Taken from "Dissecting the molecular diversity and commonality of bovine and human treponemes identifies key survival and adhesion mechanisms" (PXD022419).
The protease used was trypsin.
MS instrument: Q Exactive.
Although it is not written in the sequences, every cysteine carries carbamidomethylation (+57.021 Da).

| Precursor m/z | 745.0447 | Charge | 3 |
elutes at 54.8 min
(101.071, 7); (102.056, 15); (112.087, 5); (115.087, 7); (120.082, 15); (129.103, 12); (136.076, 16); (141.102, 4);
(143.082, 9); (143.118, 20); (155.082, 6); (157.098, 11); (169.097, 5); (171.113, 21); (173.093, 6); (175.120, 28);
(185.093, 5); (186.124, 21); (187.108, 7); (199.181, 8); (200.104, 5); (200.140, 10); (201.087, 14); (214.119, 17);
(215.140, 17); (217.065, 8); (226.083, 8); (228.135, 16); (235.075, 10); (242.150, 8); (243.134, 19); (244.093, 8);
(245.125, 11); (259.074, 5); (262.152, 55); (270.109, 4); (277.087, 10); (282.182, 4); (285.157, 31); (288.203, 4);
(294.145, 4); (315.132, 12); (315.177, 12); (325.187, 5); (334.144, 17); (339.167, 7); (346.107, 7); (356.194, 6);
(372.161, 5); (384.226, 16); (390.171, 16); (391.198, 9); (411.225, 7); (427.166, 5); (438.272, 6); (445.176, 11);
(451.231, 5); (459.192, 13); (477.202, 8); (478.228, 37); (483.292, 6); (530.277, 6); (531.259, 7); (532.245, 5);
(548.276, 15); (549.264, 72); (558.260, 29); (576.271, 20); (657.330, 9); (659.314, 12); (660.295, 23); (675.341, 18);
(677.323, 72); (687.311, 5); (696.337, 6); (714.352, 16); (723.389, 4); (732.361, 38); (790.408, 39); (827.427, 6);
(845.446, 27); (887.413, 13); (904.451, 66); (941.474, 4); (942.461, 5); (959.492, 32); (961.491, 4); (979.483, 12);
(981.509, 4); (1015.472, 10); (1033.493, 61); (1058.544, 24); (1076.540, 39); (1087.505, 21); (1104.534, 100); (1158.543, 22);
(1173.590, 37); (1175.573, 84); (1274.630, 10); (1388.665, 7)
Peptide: LEM[+15.9949]SVVGINVAAENLQASESR - confident, 99%
Mods: oxidation on M3
Elemental formula: C92H157N27O35S
Monoisotopic mass: 2232.1056 Da
Intensity explained: 81%
From protein: Flagellin (HMPREF9195_01236, A0AA87NQR5)
Location: 224-244
Order not shown by the fragments: L1-E2
Identified fragments:
m/z 101.071: immonium Q
m/z 102.056: immonium E
m/z 112.087: immonium R-NH3
m/z 115.087: internal AA-CO
m/z 129.103: internal VG-CO
m/z 143.082: internal AA
m/z 143.118: internal GI-CO
m/z 157.098: internal VG
m/z 169.097: internal SV-H2O
m/z 171.113: internal GI
m/z 173.093: internal AE-CO
m/z 175.120: y1
m/z 186.124: internal NV-CO
m/z 187.108: internal SV
m/z 200.104: internal QA
m/z 200.140: internal IN-CO
m/z 201.087: internal AE
m/z 214.119: internal NV
m/z 215.140: a2
m/z 217.065: internal M[+15.9949]S-H2O
m/z 226.083: internal EN-H2O
m/z 228.135: internal IN
m/z 235.075: internal M[+15.9949]S
m/z 242.150: internal LQ
m/z 243.134: b2
m/z 244.093: internal EN
m/z 245.125: y2-NH3
m/z 259.074: internal EM[+15.9949]-H2O
m/z 262.152: y2
m/z 277.087: internal EM[+15.9949]
m/z 285.157: internal GIN
m/z 315.132: internal AEN
m/z 334.144: internal M[+15.9949]SV
m/z 339.167: y6^2
m/z 356.194: internal NLQ
m/z 372.161: b3-H2O
m/z 384.226: internal VGIN
m/z 390.171: b3
m/z 391.198: y3
m/z 459.192: b4-H2O
m/z 477.202: b4
m/z 478.228: y4
m/z 531.259: y5-H2O
m/z 548.276: a5
m/z 549.264: y5
m/z 558.260: b5-H2O
m/z 576.271: b5
m/z 657.330: b6-H2O
m/z 659.314: y6-H2O
m/z 660.295: y6-NH3
m/z 675.341: b6
m/z 677.323: y6
m/z 714.352: b7-H2O
m/z 732.361: b7
m/z 790.408: y7
m/z 845.446: b8
m/z 904.451: y8
m/z 941.474: b9-H2O
m/z 942.461: b9-NH3
m/z 959.492: b9
m/z 1033.493: y9
m/z 1087.505: y10-NH3
m/z 1104.534: y10
m/z 1158.543: y11-NH3
m/z 1175.573: y11
m/z 1274.630: y12